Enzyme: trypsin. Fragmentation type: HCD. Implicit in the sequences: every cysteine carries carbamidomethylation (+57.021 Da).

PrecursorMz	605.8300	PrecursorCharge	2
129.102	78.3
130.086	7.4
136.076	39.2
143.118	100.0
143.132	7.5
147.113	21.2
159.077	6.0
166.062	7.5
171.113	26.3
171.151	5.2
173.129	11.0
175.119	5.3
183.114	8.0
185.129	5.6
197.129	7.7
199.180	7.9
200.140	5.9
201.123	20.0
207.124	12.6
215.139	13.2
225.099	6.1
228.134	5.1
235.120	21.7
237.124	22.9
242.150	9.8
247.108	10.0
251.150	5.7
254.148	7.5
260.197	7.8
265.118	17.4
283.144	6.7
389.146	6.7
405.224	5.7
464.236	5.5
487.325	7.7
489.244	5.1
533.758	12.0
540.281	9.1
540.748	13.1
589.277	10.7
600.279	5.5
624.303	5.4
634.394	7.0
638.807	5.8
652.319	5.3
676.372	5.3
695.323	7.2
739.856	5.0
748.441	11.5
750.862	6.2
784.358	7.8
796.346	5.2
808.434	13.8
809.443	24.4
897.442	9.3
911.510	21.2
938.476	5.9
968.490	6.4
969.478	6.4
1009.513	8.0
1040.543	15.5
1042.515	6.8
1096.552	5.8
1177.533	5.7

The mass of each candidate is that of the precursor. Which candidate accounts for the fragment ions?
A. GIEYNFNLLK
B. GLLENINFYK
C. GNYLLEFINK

GIEYNFNLLK, listed as A. b and y ions matched: 7 for A, 4 for B and 1 for C.

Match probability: 99%
Explained peaks:
129.10: y1-H2O
130.09: y1-NH3
136.08: Y immonium
143.12: a2
147.11: y1
171.11: b2
260.20: y2
487.33: y4
489.24: NFNL internal
634.39: y5
748.44: y6
1040.54: y8